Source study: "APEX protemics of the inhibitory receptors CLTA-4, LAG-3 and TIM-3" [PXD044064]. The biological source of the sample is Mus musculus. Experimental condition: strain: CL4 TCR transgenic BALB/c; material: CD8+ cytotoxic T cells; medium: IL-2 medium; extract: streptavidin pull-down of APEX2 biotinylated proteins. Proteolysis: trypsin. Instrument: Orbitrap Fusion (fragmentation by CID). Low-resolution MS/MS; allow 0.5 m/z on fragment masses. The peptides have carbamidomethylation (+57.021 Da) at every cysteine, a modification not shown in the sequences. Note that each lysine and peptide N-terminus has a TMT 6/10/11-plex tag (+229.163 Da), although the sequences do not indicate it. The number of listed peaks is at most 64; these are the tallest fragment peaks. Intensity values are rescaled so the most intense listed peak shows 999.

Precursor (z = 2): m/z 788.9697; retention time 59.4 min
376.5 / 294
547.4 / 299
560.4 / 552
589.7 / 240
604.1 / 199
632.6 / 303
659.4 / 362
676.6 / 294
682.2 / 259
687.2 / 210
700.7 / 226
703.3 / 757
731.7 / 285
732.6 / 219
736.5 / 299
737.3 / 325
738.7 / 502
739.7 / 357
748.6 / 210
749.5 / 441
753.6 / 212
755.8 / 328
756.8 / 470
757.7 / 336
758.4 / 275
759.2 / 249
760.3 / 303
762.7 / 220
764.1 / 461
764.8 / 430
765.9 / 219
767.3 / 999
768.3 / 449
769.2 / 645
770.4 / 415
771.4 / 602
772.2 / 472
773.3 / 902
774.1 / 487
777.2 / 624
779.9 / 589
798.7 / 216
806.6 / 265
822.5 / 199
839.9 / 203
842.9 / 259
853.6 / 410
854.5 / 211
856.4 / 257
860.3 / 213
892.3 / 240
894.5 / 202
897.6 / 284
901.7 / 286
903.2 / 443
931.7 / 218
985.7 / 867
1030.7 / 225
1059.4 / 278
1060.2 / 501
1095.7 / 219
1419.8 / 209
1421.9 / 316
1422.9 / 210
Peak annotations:
y1	376.5
b3	547.4
y4	676.6
parent-H2O 2+	779.9
b6	901.7
y7	1030.7
Top hit: STELQISNVK (toss-up)
Measured neutral mass: 1575.925 Da